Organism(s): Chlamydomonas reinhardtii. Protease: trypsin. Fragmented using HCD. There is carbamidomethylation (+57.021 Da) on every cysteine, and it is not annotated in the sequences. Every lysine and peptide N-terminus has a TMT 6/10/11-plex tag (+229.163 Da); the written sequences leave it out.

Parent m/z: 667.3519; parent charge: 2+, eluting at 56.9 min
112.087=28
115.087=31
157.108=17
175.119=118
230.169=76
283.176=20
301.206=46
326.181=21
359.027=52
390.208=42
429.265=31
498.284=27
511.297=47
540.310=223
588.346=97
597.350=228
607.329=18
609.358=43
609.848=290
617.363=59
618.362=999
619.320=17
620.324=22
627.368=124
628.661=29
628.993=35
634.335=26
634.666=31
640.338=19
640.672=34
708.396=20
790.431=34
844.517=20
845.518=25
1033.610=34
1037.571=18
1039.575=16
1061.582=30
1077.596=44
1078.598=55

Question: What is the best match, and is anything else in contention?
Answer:
  AQS[Phospho]ARPAPAR - 99%

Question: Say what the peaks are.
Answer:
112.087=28 immonium R-NH3
115.087=31 ?
157.108=17 y1-H2O
175.119=118 y1
230.169=76 whole tag
283.176=20 ?
301.206=46 b1
326.181=21 y3-NH3
359.027=52 ?
390.208=42 ?
429.265=31 b2
498.284=27 b3-H3PO4
511.297=47 y5
540.310=223 ?
588.346=97 ?
597.350=228 ?
607.329=18 ?
609.358=43 ?
609.848=290 ?
617.363=59 ?
618.362=999 precursor-H3PO4²⁺
619.320=17 ?
620.324=22 ?
627.368=124 ?
628.661=29 ?
628.993=35 ?
634.335=26 ?
634.666=31 ?
640.338=19 ?
640.672=34 ?
708.396=20 ?
790.431=34 ?
844.517=20 ?
845.518=25 ?
1033.610=34 ?
1037.571=18 ?
1039.575=16 ?
1061.582=30 ?
1077.596=44 ?
1078.598=55 ?

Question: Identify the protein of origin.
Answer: Uncharacterized protein (CHLRE_08g375050v5, A8IZF3), residues 20 to 29.